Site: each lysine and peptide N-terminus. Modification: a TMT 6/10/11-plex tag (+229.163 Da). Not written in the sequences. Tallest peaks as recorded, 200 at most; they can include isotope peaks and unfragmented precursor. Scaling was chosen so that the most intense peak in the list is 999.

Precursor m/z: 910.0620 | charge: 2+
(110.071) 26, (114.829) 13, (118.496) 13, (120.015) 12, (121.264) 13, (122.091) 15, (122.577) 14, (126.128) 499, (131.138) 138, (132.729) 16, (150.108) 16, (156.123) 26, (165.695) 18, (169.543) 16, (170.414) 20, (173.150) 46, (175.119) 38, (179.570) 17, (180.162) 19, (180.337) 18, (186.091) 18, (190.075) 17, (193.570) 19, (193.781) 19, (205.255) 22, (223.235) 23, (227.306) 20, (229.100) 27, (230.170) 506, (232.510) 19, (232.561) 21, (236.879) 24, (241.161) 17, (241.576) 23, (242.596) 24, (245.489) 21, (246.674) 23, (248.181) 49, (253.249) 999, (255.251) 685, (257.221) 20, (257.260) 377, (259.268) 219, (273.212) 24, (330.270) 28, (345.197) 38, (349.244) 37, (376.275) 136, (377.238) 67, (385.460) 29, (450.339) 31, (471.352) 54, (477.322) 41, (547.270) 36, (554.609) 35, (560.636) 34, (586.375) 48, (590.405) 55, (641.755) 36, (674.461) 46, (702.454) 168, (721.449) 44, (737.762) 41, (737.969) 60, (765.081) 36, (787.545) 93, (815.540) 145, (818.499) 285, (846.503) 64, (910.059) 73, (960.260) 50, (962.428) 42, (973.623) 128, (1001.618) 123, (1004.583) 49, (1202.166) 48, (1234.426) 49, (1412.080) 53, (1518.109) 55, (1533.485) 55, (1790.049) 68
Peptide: DKLWPMLTK [high, 99%]
Modified residues: only the fixed ones | Formula: C77[13C]12H146N15[15N]3O19S | Calculated monoisotopic mass: 1818.1046 Da | Precursor mass error: +2.7 ppm | Bond coverage: 8 of 8 | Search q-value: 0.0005 | Order not shown by the fragments: none
Annotation:
- reporter, 126.128
- reporter, 131.138
- tag ion, 230.170
- b1, 345.197
- y1, 376.275
- y2, 477.322
- y3, 590.405
- a2, 674.461
- b2, 702.454
- y4, 721.449
- y8^2, 737.969
- a3, 787.545
- b3, 815.540
- y5, 818.499
- parent^2, 910.059
- a4, 973.623
- b4, 1001.618
- y6, 1004.583

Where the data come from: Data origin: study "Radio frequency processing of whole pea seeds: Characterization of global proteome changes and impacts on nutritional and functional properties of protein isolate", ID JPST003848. Sample origin: Lathyrus oleraceus subsp. oleraceus. Conditions of this sample: material: seed protein isolate. Cleavage enzyme: trypsin. For these measurements the instrument was Q Exactive.